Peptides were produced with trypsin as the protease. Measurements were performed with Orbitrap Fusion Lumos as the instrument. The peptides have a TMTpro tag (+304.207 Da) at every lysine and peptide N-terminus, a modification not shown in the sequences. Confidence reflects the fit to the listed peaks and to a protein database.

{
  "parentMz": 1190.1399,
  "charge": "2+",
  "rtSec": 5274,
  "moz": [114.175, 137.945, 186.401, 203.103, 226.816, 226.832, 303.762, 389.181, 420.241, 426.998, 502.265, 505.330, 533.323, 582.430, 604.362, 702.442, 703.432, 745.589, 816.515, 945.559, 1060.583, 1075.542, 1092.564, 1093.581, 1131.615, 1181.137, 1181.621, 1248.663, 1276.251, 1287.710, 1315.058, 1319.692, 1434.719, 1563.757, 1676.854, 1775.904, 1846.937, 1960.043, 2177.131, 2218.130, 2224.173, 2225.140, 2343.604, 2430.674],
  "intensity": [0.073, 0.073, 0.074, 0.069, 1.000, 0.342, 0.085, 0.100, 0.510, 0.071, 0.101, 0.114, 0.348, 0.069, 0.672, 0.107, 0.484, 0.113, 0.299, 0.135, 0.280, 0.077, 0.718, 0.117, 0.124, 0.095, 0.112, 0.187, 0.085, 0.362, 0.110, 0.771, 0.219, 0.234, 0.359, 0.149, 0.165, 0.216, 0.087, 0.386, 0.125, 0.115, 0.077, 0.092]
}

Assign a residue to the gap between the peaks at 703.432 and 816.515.
Spacing 113.083 -> leucine or isoleucine (L/I), residue mass 113.084.

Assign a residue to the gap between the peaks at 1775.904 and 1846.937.
The separation is 71.033, consistent with alanine (A) at residue mass 71.037.

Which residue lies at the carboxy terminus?
R (arginine).

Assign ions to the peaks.
1092.564 (y9); 1248.663 (y11 +GV); 1319.692 (y12 +A); 1434.719 (y13 +D); 1563.757 (y14 +E); 1676.854 (y15 +L); 1775.904 (y16 +V); 1846.937 (y17 +A); 1960.043 (y18 +I); 420.241 (b1 +D); 533.323 (b2 +I); 604.362 (b3 +A); 703.432 (b4 +V); 816.515 (b5 +L); 945.559 (b6 +E); 1060.583 (b7 +D); 1131.615 (b8 +A); 1287.710 (b10 +GV); 1075.542 (y9-NH3); 505.330 (a2); 1181.137 (p-H2O++); 1181.621 (p-NH3++); 389.181 (internal PYQ); 502.265 (internal PYQL)

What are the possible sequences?
DIAVLEDAGVPYQLLESSR
Conf.: 0.99
Could also be: none